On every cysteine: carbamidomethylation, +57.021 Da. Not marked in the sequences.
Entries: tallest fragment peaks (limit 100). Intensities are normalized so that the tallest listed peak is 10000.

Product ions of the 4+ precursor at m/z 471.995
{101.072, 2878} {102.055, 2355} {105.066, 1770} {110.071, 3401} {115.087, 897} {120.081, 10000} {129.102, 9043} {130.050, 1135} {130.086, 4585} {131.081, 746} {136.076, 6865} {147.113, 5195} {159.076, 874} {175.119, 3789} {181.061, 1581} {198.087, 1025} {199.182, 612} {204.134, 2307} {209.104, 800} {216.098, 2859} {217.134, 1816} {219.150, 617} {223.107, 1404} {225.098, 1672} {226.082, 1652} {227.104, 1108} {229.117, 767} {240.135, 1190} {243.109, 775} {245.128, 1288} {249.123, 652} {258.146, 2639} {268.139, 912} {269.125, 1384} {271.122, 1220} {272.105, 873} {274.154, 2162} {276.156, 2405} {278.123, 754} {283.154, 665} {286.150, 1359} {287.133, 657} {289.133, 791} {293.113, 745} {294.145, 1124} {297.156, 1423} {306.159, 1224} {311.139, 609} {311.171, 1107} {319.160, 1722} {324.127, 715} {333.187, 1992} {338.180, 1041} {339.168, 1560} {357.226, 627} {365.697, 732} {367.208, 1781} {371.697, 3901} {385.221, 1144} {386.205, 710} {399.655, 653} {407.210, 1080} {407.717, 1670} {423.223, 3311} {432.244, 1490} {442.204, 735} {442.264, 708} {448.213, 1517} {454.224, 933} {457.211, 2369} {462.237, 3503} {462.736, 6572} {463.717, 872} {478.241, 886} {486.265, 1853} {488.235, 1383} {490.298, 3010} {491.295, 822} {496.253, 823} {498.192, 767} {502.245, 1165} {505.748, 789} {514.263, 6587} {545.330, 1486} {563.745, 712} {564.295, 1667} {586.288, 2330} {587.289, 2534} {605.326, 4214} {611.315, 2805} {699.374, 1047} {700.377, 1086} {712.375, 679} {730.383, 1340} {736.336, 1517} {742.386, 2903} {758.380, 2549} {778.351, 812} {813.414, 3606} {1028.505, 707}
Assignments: y1+ (175.119); y4+ (490.298); y5+ (605.326); y6+ (742.386); y6++ (371.697); y7+ (813.414); y7++ (407.210); y9+ (1028.505); y10++ (564.295); b2+ (286.150); b3+ (385.221); b4+ (514.263); b5+ (611.315); b5++ (306.159); b6+ (758.380); y8-H2O++ (462.237); y8-NH3++ (462.736); y9-H2O++ (505.748); b2-H2O+ (268.139); b2-NH3+ (269.125); b3-H2O+ (367.208); b4-H2O+ (496.253); b4-NH3++ (249.123); b5-H2O++ (297.156); a1+ (102.055); a3+ (357.226); a4+ (486.265); a6+ (730.383); SQA internal (287.133); AHD internal (324.127); VSQA internal (386.205); Q immonium (101.072); H immonium (110.071); F immonium (120.081)
Hits:
1) ERVEPFVSQAHDTTIR	0.99
Mods: none
Cleavages seen: 11 of 15
Protein match: Apolipoprotein Eb (apoeb, A0A1S3N6Y0)
Protein positions: 184-199
Species: Salmo salar
Observed mass: 1883.951 Da
Order not shown by the fragments: E1-R2, S8-Q9, T13-I15

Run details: Source species: Salmo salar. Experimental condition: material: blood serum. The proteins underwent trypsin digestion. Spectra from Q Exactive, fragmentation method HCD.